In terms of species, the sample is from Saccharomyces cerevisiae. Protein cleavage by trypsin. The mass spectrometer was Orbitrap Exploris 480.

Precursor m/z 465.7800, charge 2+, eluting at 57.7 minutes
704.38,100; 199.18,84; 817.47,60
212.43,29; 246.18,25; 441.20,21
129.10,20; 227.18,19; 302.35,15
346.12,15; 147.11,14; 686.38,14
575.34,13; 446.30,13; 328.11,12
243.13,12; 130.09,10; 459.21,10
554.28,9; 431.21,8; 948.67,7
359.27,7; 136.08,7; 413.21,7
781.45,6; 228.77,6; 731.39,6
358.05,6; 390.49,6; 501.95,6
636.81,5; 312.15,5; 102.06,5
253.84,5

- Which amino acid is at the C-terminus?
  K, lysine.

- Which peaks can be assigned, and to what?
  imm E 102.06; y1-H2O 129.10; y1-NH3 130.09; y1 147.11; a2 199.18; b2 227.18; int. LE 243.13; y2 246.18; int. EES-H2O 328.11; int. EES 346.12; y3 359.27; y4 446.30; int. LEES 459.21; b5-H2O 554.28; y5 575.34; y6-H2O 686.38; y6 704.38; y7 817.47

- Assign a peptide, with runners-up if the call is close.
  ILEESIVK, probability 0.99

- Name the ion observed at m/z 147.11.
  It is y1 at m/z 147.11: the last residue (K), charge 1+.

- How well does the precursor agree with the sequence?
  Theoretical m/z = 465.7790, thus error = +2.3 ppm.